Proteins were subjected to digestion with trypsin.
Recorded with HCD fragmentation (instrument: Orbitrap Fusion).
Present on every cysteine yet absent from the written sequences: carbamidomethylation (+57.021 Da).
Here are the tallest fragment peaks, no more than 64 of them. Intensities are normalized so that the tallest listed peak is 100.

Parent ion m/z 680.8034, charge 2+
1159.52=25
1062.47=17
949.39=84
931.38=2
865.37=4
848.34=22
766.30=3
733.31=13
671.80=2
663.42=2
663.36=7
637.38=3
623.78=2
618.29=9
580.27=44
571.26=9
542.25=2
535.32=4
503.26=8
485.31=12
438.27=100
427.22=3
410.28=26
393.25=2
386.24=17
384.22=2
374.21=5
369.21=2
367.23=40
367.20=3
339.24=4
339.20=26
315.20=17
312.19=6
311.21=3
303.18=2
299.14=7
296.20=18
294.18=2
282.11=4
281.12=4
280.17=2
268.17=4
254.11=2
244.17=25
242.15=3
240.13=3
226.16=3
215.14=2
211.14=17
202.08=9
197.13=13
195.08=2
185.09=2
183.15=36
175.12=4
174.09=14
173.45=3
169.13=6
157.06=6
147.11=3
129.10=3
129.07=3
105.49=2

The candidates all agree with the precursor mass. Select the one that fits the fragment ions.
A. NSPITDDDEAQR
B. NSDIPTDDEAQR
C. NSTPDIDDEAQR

The answer is A. In terms of matched b and y ions, the counts are 14 for A, 10 for B and 10 for C.

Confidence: 0.99
Annotated peaks:
ion	m/z
y(1)	175.12
y(2)	303.18
y(3)	374.21
y(4)	503.26
y(5)	618.29
y(6)	733.31
y(7)	848.34
y(8)	949.39
y(9)	1062.47
y(10)	1159.52
y(10) 2+	580.27
y(11) 2+	623.78
b(2)	202.08
b(3)	299.14
y(8)-H2O	931.38
y(10)-H2O 2+	571.26
b(3)-H2O	281.12
b(3)-NH3	282.11
a(2)	174.09
parent-H2O 2+	671.80
internal PIT-H2O	294.18
internal PIT	312.19
internal PITD	427.22
internal PITDD	542.25